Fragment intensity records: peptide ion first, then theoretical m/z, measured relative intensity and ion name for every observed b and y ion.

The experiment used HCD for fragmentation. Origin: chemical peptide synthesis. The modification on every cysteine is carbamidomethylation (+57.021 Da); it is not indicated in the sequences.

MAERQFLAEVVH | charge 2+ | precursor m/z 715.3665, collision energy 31
156.08, 100 <y1>; 255.15, 30 <y2>; 354.21, 5 <y3>; 438.72, 3 <b7++>; 474.24, 5 <b8++>; 483.26, 2 <y4>; 488.23, 2 <b4>; 538.76, 15 <b9++>; 549.81, 2 <y9++>; 554.29, 3 <y5>;
588.30, 4 <b10++>; 616.29, 1 <b5>; 763.36, 3 <b6>; 876.44, 6 <b7>; 947.48, 6 <b8>; 1076.52, 31 <b9>; 1175.59, 24 <b10>; 1274.66, 39 <b11>

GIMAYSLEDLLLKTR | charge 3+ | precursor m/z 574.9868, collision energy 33
171.11, 40 <b2>; 175.12, 8 <y1>; 276.17, 18 <y2>; 302.15, 32 <b3>; 315.72, 2 <y5++>; 372.26, 6 <y6++>; 373.19, 8 <b4>; 404.26, 29 <y3>; 429.77, 5 <y7++>; 494.30, 15 <y8++>;
517.35, 39 <y4>; 536.25, 1 <b5>; 550.84, 36 <y9++>; 594.35, 85 <y10++>; 630.43, 33 <y5>; 675.89, 100 <y11++>; 711.40, 73 <y12++>; 743.51, 27 <y6>; 776.92, 46 <y13++>; 858.54, 44 <y7>;
987.58, 59 <y8>; 1100.67, 24 <y9>; 1187.70, 36 <y10>; 1350.76, 7 <y11>; 1421.80, 2 <y12>

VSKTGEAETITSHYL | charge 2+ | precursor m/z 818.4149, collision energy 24
187.11, 5 <b2>; 295.17, 13 <y2>; 315.20, 19 <b3>; 416.25, 24 <b4>; 432.22, 21 <y3>; 473.27, 5 <b5>; 519.26, 15 <y4>; 602.31, 19 <b6>; 620.30, 29 <y5>; 671.34, 56 <b13++>;
673.35, 12 <b7>; 725.36, 60 <y13++>; 733.39, 8 <y6>; 752.87, 100 <b14++>; 768.88, 49 <y14++>; 802.39, 13 <b8>; 834.44, 22 <y7>; 903.44, 8 <b9>; 963.48, 15 <y8>; 1016.53, 18 <b10>;
1034.52, 26 <y9>; 1117.57, 7 <b11>; 1163.56, 9 <y10>; 1204.61, 9 <b12>; 1220.58, 41 <y11>; 1321.63, 55 <y12>; 1341.66, 7 <b13>; 1449.72, 3 <y13>

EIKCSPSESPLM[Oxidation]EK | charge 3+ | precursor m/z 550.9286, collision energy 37
147.11, 11 <y1>; 243.13, 6 <b2>; 276.16, 14 <y2>; 317.17, 69 <y5++>; 358.18, 26 <b6++>; 360.68, 8 <y6++>; 371.23, 2 <b3>; 423.19, 48 <y3>; 425.20, 2 <y7++>; 468.72, 2 <y8++>;
517.25, 12 <y9++>; 531.26, 7 <b4>; 536.27, 38 <y4>; 618.29, 19 <b5>; 633.33, 100 <y5>; 704.83, 3 <y12++>; 715.34, 1 <b6>; 720.36, 45 <y6>; 802.38, 4 <b7>; 849.40, 12 <y7>;
931.42, 2 <b8>; 936.43, 9 <y8>; 1033.49, 3 <y9>; 1120.52, 2 <y10>

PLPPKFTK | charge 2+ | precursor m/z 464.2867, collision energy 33
147.11, 7 <y1>; 211.14, 27 <b2>; 248.16, 2 <y2>; 310.69, 4 <y5++>; 359.22, 44 <y6++>; 395.23, 8 <y3>; 523.32, 5 <y4>; 620.38, 29 <y5>; 717.43, 100 <y6>; 830.51, 4 <y7>